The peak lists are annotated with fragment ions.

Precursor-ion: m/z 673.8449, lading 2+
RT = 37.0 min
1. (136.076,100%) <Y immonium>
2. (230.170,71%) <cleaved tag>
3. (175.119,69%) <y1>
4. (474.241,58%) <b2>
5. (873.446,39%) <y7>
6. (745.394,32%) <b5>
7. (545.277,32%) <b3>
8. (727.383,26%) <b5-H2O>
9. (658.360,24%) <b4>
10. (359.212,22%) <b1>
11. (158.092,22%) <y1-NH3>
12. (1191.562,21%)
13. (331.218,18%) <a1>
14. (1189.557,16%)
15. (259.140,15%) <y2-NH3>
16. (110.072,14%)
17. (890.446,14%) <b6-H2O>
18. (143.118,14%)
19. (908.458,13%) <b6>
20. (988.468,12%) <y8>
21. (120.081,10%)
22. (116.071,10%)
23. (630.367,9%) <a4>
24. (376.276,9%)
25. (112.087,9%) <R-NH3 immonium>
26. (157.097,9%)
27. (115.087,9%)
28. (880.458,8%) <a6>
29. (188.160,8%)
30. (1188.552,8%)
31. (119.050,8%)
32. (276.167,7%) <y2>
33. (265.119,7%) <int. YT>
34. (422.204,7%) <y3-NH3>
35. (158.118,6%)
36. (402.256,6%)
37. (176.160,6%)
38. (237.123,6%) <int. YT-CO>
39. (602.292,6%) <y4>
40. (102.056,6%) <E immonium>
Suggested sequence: (+229.16)-EDAISYYTR, probability 0.99
Theoretical neutral mass: 1345.6717 Da | Backbone bonds with an ion: 8 of 8 | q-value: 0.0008 | Organism: Mus musculus | Precursor neutral mass: 1345.675 Da

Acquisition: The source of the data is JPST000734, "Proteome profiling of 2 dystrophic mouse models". The sample comes from Mus musculus. The digesting enzyme was trypsin. The spectra come from Q Exactive, and fragmentation was by HCD.